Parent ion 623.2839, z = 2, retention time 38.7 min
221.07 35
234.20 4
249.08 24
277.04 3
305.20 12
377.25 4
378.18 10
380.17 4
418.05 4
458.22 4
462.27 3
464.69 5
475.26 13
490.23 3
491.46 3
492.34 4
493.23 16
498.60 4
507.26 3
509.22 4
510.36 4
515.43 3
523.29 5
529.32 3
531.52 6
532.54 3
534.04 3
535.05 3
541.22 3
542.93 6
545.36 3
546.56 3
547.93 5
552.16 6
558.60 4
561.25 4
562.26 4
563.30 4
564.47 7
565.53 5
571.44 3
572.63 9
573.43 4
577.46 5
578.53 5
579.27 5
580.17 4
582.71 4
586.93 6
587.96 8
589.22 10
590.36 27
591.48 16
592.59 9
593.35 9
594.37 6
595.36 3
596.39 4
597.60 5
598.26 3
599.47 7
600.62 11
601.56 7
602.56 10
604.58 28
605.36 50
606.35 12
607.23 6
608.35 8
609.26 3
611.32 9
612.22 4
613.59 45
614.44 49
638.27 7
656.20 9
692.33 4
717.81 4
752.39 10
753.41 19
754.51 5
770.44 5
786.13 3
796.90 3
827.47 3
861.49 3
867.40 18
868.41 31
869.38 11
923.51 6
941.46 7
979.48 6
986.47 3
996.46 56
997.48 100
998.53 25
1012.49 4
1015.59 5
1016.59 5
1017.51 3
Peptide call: TFEDYN[Deamidated]GIASK (95%)
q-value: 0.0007
Precursor neutral mass: 1244.553 Da
Stretches of unproven order: T1-F2, G7-I8, S10-K11
Peak identities:
  234.20 y2
  305.20 y3
  475.26 y5
  590.36 y6
  753.41 y7
  868.41 y8
  997.48 y9
  249.08 b2
  378.18 b3
  493.23 b4
  656.20 b5
  941.46 b8
  1012.49 b9
  979.48 y9-H2O
  638.27 b5-H2O
  221.07 a2
  614.44 p-H2O(2+)
  754.51 y7 isotope
  869.38 y8 isotope
  998.53 y9 isotope

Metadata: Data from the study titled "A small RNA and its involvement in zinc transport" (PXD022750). organism=Haloferax volcanii. Protein digestion was performed with trypsin. The mass spectrometer used was LTQ Orbitrap Velos, with CID as the fragmentation method. The fragment scans are low resolution (about ±0.5 m/z).